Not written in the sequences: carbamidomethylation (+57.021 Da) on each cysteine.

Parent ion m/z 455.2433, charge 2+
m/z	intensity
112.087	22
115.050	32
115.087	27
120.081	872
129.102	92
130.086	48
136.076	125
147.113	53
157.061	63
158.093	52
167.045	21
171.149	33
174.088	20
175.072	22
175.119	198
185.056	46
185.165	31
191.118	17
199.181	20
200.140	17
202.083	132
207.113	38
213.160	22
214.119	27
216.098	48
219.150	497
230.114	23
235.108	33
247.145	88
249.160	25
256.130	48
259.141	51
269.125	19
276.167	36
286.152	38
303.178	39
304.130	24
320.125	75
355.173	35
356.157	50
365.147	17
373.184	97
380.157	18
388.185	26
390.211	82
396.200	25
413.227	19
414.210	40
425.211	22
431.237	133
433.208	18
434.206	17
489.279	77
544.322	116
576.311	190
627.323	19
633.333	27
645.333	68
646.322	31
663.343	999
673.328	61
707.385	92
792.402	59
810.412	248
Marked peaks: 112.087 -> imm. R-NH3; 120.081 -> imm. F; 157.061 -> int SS-H2O; 158.093 -> y1-NH3; 175.072 -> int SS; 175.119 -> y1; 207.113 -> int FS-CO; 214.119 -> int VN; 216.098 -> int NT; 219.150 -> a2; 235.108 -> int FS; 247.145 -> b2; 259.141 -> y2-NH3; 276.167 -> y2; 373.184 -> y3-NH3; 388.185 -> int SSVN; 390.211 -> y3; 489.279 -> y4; 576.311 -> y5; 645.333 -> y6-H2O; 646.322 -> y6-NH3; 663.343 -> y6; 792.402 -> y7-H2O; 810.412 -> y7
Best hit: VFSSVNTR
Confidence: 99%
PTMs: none
Theoretical neutral mass: 908.4716 Da
Cleavages seen: 7 of 7
Protein: Uncharacterized protein (HMPREF0397_1320, D5RDN5)
Order not shown by the fragments: none
Probably mixed in: SNYLQQR, 2+, precursor 454.73. Ions: 202.083 -> b2; 303.178 -> y2; 365.147 -> b3; 431.237 -> y3; 544.322 -> y4; 707.385 -> y5

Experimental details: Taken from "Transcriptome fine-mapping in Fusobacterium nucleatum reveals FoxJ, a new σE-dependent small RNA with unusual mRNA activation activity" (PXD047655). Source organism: Fusobacterium nucleatum subsp. nucleatum ATCC 23726. Enzyme used for proteolysis: trypsin. Tandem mass spectra were obtained on Orbitrap Fusion by means of HCD fragmentation.